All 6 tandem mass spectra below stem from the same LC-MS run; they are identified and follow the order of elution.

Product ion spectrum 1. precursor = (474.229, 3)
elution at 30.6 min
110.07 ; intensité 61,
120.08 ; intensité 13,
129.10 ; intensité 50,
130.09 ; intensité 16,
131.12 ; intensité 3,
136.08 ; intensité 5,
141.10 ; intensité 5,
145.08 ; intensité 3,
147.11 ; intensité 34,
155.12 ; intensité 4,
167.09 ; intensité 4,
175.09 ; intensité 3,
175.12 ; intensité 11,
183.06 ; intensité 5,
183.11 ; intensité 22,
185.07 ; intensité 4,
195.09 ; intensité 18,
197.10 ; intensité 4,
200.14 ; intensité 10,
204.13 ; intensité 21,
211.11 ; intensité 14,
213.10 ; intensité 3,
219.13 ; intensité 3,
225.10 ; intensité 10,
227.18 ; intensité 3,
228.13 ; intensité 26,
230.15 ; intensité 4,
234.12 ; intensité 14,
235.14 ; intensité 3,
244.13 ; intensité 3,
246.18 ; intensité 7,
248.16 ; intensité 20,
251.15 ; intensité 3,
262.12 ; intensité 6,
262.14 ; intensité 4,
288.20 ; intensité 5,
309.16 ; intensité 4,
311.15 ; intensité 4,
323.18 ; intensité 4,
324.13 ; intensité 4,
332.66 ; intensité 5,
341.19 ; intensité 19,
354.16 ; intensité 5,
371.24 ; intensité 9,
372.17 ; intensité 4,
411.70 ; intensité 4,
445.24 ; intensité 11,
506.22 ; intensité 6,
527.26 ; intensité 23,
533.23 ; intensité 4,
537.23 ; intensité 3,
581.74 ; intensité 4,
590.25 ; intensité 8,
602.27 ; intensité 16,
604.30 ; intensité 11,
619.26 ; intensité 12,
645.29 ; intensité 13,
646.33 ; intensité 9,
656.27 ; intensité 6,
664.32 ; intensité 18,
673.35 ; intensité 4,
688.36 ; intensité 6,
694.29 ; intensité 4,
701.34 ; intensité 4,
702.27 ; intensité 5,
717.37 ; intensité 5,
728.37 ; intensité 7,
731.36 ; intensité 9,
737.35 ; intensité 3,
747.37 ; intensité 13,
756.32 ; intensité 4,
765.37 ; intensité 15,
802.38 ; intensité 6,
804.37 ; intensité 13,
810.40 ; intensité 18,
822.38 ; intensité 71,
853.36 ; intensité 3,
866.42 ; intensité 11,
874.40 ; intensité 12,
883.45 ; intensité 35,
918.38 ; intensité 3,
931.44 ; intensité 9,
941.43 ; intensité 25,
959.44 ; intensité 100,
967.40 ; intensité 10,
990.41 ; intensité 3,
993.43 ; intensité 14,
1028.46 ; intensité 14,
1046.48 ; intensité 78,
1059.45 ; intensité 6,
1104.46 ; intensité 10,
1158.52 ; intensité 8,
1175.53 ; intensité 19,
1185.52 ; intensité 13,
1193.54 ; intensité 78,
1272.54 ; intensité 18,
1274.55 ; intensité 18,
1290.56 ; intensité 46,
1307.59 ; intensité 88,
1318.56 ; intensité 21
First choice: LNFSHGTHGEHGK, probability 99%
Share of listed intensity explained: 65%; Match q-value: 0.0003
What each peak is:
m/z 147.11: y1
m/z 204.13: y2
m/z 341.19: y3
m/z 527.26: y5
m/z 664.32: y6
m/z 332.66: y6 2+
m/z 765.37: y7
m/z 822.38: y8
m/z 411.70: y8 2+
m/z 959.44: y9
m/z 1046.48: y10
m/z 1193.54: y11
m/z 1307.59: y12
m/z 228.13: b2
m/z 129.10: y1-H2O
m/z 130.09: y1-NH3
m/z 323.18: y3-H2O
m/z 804.37: y8-H2O
m/z 941.43: y9-H2O
m/z 1028.46: y10-H2O
m/z 1175.53: y11-H2O
m/z 1290.56: y12-NH3
m/z 645.29: y12-H2O 2+
m/z 211.11: b2-NH3
m/z 200.14: a2
m/z 167.09: internal HG-CO
m/z 195.09: internal HG
m/z 197.10: internal SH-CO
m/z 225.10: internal SH
m/z 234.12: internal NF-CO
m/z 262.12: internal NF
m/z 324.13: internal HGE
m/z 354.16: internal FSH-H2O
m/z 372.17: internal FSH
m/z 110.07: immonium H
m/z 120.08: immonium F

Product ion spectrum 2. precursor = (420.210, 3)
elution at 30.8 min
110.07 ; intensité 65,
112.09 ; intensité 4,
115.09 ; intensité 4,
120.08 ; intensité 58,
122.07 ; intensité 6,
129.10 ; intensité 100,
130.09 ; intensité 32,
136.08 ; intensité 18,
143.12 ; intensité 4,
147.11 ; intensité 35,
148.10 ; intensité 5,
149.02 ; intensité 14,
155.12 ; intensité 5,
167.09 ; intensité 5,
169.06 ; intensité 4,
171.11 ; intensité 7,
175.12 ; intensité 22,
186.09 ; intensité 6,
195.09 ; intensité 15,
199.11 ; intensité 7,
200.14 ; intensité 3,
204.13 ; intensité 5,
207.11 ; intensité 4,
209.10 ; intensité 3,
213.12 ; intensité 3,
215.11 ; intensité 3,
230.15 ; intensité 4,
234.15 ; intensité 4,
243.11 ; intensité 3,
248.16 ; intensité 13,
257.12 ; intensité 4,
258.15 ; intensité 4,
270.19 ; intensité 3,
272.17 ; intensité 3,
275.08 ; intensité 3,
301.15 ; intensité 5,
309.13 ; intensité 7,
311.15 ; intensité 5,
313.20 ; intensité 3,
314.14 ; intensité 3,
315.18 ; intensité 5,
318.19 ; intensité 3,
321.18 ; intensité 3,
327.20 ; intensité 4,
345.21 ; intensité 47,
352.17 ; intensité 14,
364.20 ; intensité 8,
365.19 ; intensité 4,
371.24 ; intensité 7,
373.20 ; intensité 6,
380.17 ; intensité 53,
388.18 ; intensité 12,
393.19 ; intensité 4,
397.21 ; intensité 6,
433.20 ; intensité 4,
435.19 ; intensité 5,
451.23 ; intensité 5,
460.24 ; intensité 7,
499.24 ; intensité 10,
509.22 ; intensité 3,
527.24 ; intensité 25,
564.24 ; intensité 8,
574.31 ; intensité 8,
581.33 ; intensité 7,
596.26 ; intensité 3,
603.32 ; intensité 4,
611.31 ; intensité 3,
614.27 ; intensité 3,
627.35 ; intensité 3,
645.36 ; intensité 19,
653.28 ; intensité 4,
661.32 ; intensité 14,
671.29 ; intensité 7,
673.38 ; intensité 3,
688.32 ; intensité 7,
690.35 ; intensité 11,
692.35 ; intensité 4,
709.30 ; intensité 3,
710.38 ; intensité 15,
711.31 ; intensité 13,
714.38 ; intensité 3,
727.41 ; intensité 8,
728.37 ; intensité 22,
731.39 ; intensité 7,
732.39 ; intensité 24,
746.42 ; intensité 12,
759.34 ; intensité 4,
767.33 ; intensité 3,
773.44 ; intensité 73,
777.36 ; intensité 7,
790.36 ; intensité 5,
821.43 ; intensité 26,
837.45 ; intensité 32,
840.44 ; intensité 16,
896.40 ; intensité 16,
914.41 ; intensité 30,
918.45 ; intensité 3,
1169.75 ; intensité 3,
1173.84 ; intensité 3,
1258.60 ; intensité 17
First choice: HGGGAFSGKDPTK, probability 99%
Share of listed intensity explained: 55%; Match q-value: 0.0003
What each peak is:
m/z 147.11: y1
m/z 248.16: y2
m/z 345.21: y3
m/z 460.24: y4
m/z 645.36: y6
m/z 732.39: y7
m/z 195.09: b2
m/z 309.13: b4
m/z 380.17: b5
m/z 527.24: b6
m/z 614.27: b7
m/z 671.29: b8
m/z 914.41: b10
m/z 129.10: y1-H2O
m/z 130.09: y1-NH3
m/z 230.15: y2-H2O
m/z 327.20: y3-H2O
m/z 627.35: y6-H2O
m/z 714.38: y7-H2O
m/z 509.22: b6-H2O
m/z 596.26: b7-H2O
m/z 653.28: b8-H2O
m/z 896.40: b10-H2O
m/z 167.09: a2
m/z 352.17: a5
m/z 499.24: a6
m/z 171.11: internal PT-CO
m/z 186.09: internal GGA
m/z 199.11: internal PT
m/z 243.11: internal GGGA
m/z 301.15: internal GKD
m/z 314.14: internal DPT
m/z 388.18: internal SGKD
m/z 110.07: immonium H
m/z 120.08: immonium F

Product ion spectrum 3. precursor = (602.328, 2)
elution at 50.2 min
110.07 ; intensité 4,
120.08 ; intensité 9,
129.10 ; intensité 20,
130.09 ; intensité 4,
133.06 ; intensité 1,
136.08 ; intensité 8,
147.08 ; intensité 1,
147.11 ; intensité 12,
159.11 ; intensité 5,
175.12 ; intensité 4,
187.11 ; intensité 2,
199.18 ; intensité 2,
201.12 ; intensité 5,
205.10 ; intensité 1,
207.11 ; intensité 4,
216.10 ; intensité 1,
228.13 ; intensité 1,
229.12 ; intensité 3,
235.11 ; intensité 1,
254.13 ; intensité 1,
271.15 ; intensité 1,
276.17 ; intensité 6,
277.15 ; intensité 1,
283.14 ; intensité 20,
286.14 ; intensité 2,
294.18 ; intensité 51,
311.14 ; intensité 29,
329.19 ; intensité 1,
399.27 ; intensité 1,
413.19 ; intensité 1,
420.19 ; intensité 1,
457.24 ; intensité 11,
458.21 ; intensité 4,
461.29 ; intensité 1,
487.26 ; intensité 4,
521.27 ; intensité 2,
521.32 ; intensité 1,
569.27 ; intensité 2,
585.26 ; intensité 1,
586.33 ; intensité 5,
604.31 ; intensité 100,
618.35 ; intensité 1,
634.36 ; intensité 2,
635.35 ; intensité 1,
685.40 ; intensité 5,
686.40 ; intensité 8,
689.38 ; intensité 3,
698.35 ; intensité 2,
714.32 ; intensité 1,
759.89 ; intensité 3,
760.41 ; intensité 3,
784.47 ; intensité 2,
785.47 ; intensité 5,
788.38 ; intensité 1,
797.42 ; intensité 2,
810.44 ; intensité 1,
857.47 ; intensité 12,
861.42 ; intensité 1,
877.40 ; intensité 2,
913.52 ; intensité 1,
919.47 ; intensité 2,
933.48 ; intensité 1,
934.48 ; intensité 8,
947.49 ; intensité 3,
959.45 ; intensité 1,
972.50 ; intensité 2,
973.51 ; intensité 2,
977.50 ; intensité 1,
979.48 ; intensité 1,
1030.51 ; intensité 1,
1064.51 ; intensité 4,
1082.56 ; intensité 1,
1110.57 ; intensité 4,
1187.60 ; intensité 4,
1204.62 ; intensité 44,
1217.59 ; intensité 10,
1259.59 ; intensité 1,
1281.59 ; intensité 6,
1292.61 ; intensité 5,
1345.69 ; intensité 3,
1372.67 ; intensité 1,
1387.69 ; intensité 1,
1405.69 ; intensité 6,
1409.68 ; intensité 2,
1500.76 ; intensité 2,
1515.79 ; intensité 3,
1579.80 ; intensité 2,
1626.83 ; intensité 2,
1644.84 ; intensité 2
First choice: FGSQVVVGTPGR, probability 90%
Share of listed intensity explained: 6%; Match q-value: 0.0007
What each peak is:
m/z 175.12: y1
m/z 329.19: y3
m/z 487.26: y5
m/z 586.33: y6
m/z 685.40: y7
m/z 784.47: y8
m/z 205.10: b2
m/z 420.19: b4
m/z 120.08: immonium F
Likely co-fragmented peptide: VEGLKPGEHYIFSGM(+15.99)K (3+, m/z 603.31): y1 147.11, b2 229.12, b3 286.14, y6 698.35, b8 810.44, y7 861.42, b9 947.49, y11 1281.59, y12 1409.68, y14 1579.80

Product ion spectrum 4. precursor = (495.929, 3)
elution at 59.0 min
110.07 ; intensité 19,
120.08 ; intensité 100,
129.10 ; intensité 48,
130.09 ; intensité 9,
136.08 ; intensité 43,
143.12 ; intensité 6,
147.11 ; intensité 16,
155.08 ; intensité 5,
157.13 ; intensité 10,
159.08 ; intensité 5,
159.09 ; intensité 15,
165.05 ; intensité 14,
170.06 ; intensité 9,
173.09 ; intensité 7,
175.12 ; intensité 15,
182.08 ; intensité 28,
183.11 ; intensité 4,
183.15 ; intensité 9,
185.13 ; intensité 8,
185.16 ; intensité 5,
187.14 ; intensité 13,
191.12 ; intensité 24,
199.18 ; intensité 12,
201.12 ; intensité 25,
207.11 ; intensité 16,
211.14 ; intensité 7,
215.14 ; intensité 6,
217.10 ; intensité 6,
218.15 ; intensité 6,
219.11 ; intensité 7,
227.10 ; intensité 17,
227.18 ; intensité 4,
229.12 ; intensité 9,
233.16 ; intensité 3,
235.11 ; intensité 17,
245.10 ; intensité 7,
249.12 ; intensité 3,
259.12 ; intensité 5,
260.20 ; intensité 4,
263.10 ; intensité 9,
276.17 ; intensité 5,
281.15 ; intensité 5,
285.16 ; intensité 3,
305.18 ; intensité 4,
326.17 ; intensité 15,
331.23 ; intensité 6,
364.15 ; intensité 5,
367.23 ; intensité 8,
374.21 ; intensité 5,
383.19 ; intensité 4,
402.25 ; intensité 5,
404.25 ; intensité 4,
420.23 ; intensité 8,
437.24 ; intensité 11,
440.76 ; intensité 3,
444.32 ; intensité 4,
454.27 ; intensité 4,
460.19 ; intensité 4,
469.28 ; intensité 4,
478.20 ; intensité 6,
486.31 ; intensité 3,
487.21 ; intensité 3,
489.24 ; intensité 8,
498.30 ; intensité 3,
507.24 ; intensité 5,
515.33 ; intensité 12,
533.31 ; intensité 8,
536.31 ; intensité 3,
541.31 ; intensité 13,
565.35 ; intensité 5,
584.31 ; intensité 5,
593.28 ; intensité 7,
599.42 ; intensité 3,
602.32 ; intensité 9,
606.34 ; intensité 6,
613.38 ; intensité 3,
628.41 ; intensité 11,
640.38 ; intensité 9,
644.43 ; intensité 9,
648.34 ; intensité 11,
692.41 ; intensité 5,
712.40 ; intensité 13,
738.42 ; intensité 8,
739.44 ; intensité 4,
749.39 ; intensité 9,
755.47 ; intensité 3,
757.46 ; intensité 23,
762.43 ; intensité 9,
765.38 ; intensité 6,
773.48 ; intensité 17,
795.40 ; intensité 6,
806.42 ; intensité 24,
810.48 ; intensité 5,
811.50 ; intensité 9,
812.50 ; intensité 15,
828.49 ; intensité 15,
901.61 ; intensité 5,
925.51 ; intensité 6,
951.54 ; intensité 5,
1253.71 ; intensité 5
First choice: FDIDANGIVHVSAK, probability 99%
Share of listed intensity explained: 28%; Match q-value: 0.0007
What each peak is:
m/z 147.11: y1
m/z 218.15: y2
m/z 305.18: y3
m/z 404.25: y4
m/z 541.31: y5
m/z 640.38: y6
m/z 810.48: y8
m/z 263.10: b2
m/z 129.10: y1-H2O
m/z 130.09: y1-NH3
m/z 201.12: y2-NH3
m/z 235.11: a2
m/z 285.16: internal NGI
m/z 110.07: immonium H
m/z 120.08: immonium F
Likely co-fragmented peptide: WGFIDQAR (2+, m/z 496.75): y1 175.12, y3 374.21, y4 489.24, y5 602.32, y6 749.39, y7 806.42

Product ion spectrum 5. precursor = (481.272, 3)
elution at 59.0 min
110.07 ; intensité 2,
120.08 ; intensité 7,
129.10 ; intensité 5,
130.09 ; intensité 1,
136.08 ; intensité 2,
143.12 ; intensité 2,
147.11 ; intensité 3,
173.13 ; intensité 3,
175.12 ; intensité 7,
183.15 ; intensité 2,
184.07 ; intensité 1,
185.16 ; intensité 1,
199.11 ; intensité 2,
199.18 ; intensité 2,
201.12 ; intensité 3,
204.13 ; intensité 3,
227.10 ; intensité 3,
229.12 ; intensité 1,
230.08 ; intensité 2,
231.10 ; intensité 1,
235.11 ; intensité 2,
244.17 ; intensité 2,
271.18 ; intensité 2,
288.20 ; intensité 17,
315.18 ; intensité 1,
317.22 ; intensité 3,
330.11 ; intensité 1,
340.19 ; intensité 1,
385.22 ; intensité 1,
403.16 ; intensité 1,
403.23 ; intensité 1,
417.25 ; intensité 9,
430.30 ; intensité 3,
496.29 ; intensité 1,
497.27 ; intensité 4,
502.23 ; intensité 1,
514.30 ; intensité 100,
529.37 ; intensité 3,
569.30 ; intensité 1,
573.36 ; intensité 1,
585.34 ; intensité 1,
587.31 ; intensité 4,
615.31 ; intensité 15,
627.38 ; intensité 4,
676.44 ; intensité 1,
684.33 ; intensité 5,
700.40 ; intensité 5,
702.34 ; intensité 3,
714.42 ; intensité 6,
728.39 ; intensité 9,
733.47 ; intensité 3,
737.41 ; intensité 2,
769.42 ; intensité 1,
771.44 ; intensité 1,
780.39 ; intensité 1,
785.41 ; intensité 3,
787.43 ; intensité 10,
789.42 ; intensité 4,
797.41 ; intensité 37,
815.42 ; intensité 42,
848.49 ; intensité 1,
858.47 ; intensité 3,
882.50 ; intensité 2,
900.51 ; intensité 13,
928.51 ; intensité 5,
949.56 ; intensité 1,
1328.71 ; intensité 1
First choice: LDRTELSIPELR, probability 99%
Share of listed intensity explained: 77%; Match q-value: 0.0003
What each peak is:
m/z 175.12: y1
m/z 288.20: y2
m/z 417.25: y3
m/z 514.30: y4
m/z 627.38: y5
m/z 714.42: y6
m/z 1328.71: y11
m/z 229.12: b2
m/z 385.22: b3
m/z 615.31: b5
m/z 728.39: b6
m/z 815.42: b7
m/z 928.51: b8
m/z 271.18: y2-NH3
m/z 496.29: y4-H2O
m/z 497.27: y4-NH3
m/z 797.41: b7-H2O
m/z 201.12: a2
m/z 587.31: a5
m/z 700.40: a6
m/z 787.43: a7
m/z 900.51: a8
m/z 199.11: internal PE-CO
m/z 227.10: internal PE
m/z 231.10: internal TE
m/z 340.19: internal IPE
m/z 502.23: internal DRTE

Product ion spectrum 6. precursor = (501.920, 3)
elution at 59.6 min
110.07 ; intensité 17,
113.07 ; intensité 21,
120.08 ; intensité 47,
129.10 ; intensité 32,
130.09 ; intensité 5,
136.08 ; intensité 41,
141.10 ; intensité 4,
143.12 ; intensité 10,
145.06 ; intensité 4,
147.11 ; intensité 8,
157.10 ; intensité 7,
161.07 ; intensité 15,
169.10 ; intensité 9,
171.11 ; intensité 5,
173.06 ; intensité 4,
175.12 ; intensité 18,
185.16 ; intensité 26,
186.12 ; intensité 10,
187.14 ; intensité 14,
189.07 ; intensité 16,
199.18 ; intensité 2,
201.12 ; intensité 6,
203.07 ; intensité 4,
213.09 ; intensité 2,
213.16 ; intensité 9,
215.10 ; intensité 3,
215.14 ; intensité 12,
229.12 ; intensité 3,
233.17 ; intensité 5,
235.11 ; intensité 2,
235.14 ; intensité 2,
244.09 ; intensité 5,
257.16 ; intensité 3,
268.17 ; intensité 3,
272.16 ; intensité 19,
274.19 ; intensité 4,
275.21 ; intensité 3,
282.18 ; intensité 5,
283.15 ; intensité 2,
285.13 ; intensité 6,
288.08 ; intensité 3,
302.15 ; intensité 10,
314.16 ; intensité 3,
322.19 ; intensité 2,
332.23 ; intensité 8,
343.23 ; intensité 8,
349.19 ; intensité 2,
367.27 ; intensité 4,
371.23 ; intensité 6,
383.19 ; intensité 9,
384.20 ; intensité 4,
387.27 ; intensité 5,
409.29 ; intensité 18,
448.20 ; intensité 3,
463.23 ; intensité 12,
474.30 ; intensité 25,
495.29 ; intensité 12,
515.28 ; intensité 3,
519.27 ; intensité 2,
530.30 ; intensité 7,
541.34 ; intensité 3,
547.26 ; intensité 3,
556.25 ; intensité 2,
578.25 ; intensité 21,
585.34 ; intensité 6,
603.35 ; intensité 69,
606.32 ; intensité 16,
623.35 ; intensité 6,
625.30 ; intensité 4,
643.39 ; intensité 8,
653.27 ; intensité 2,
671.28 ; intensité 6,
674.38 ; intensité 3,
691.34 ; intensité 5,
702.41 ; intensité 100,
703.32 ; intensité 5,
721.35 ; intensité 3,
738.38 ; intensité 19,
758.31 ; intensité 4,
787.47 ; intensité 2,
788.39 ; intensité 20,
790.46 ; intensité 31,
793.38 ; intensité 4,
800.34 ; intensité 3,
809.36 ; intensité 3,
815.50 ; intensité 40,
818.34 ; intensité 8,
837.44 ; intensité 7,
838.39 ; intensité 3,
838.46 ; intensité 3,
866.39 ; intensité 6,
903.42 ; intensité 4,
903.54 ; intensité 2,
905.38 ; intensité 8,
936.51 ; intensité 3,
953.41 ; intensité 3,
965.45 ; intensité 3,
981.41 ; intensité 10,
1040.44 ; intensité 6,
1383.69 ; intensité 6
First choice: GIYPAVDPLDSNSR, probability 90%
Share of listed intensity explained: 13%; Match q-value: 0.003
What each peak is:
m/z 175.12: y1
m/z 463.23: y4
m/z 578.25: y5
m/z 691.34: y6
m/z 788.39: y7
m/z 903.42: y8
m/z 171.11: b2
m/z 143.12: a2
m/z 136.08: immonium Y
Likely co-fragmented peptide: GMIVESLVR (2+, m/z 502.28): b2 189.07, y2 274.19, b3 302.15, y3 387.27, y4 474.30, y5 603.35, y6 702.41, y7 815.50

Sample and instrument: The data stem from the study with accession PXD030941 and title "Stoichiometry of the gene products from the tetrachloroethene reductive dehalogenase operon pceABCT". Peptides were generated by digestion with trypsin. The mass spectrometer was Orbitrap Exploris 480.